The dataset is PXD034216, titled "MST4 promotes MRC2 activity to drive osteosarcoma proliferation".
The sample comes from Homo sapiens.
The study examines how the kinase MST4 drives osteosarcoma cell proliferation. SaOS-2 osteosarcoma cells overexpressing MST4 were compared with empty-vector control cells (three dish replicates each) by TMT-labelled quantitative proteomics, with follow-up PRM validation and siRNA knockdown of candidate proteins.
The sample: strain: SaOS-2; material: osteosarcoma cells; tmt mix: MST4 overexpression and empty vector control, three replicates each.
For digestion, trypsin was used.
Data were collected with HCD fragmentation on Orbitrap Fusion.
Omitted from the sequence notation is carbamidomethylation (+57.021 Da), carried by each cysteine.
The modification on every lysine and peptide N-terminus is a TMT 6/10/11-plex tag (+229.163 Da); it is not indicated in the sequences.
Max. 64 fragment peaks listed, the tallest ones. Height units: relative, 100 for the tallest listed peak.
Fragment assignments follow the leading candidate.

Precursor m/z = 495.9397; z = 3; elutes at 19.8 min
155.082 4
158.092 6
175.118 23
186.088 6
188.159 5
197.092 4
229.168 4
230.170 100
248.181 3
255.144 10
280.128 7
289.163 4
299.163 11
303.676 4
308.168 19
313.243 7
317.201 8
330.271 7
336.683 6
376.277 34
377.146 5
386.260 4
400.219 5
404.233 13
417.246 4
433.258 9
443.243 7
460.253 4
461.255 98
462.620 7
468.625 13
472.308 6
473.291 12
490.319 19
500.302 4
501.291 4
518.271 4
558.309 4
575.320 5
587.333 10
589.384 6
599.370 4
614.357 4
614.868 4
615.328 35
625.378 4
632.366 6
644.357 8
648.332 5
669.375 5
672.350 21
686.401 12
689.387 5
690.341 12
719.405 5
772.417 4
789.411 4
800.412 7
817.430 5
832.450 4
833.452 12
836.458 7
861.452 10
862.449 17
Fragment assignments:
y1+: 376.277
y2+: 490.319
y3+: 589.384
y4+: 686.401
b1+: 317.201
b2+: 404.233
b3+: 461.255
b4+: 558.309
b5+: 615.328
b6+: 672.350
b7+: 800.412
y2-H2O+: 472.308
y2-NH3+: 473.291
y4-NH3+: 669.375
b3-H2O+: 443.243
a3+: 433.258
a5+: 587.333
a6+: 644.357
a7+: 772.417
internal GP: 155.082
internal GQ-CO: 158.092
internal GQ: 186.088
internal N(-nh3)V: 197.092
intact tag: 230.170
Leading candidate: SSGPGGQN(-nh3)VNK
Confidence: 0.90
Mods: ammonia loss on N8; Precursor error: -1.1 ppm; Intensity explained: 61%; Bonds covered: 10 of 10; Protein: Large ribosomal subunit protein mL62 (MRPL58, Q14197); Position in protein: 84-94; Species: Homo sapiens; Precursor neutral mass: 1484.797 Da